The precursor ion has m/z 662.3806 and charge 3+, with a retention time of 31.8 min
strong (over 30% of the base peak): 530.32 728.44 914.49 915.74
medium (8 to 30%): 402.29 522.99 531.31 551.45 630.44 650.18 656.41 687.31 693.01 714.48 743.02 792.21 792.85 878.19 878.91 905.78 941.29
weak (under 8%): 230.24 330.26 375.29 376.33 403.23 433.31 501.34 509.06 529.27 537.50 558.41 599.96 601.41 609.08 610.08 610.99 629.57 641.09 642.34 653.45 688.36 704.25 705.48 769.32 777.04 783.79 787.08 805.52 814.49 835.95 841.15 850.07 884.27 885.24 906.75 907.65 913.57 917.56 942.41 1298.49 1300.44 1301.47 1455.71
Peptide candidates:
1. [TMT6plex]-GDVGEK[TMT6plex]GPEGAPGK[TMT6plex] (high, 99%)
Mass error: +0.1 ppm
Intensity explained: 53%
Bonds covered: 12 of 13
Protein: Collagen alpha-1(II) chain (COL2A1, P02458)
Fragment annotation: 376.33 = y1 | 433.31 = y2 | 530.32 = y3 | 601.41 = y4 | 884.27 = y7 | 941.29 = y8 | 650.18 = y9(2+) | 714.48 = y10(2+) | 743.02 = y11(2+) | 792.21 = y12(2+) | 850.07 = y13(2+) | 402.29 = b2 | 501.34 = b3 | 558.41 = b4 | 687.31 = b5 | 551.45 = b7(2+) | 599.96 = b8(2+) | 693.01 = b10(2+) | 1455.71 = b11 | 728.44 = b11(2+) | 805.52 = b13(2+) | 841.15 = y13-18(2+) | 656.41 = parent-18(3+) | 403.23 = b2 M+1 | 531.31 = y3 M+1 | 688.36 = b5 M+1 | 885.24 = y7 M+1 | 942.41 = y8 M+1

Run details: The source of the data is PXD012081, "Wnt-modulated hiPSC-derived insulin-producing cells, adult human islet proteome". The sample material stems from Homo sapiens. Sample details: run type: fraction series; material: hiPSC-derived pancreatic endocrine cells and adult pancreatic islets (mixed in TMT pool); extract: basic pH reversed-phase peptide fraction. Peptides were produced with trypsin as the protease. Fragment spectra were generated by CID and measured on Orbitrap Fusion. Fragments were measured at unit resolution, so match them within 0.5 m/z.